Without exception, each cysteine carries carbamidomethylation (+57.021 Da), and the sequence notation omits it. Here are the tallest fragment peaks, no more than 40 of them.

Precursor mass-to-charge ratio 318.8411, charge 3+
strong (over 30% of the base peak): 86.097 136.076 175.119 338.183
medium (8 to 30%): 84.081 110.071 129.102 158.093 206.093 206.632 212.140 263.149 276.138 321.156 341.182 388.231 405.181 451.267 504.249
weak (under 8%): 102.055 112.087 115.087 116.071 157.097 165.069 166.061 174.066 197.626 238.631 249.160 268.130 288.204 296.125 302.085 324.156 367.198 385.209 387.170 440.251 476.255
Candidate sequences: {"M[Oxidation]KEVIYR": "99%"}
Mods: oxidation on M1
Formula: C42H71N11O12S
Calculated monoisotopic mass: 953.5004 Da
Fragment matches: y1 (175.119); y2 (338.183); y3 (451.267); b2 (276.138); b3 (405.181); b4 (504.249); y1-NH3 (158.093); y2-NH3 (321.156); b2-CH4SO (212.140); b3-CH4SO (341.182); b3-H2O (387.170); b4-CH4SO (440.251); a4 (476.255); Imm-K-NH3 (84.081); Imm-L/I (86.097); Imm-E (102.055); Imm-R-NH3 (112.087); Imm-Y (136.076)

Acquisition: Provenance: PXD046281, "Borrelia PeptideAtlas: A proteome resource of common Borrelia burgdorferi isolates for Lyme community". Sampled organism(s): Borreliella burgdorferi. Sample details: run type: fraction series; strain: B31-5A4; extract: total proteome, high pH reversed-phase fractionation; fraction: fraction 3.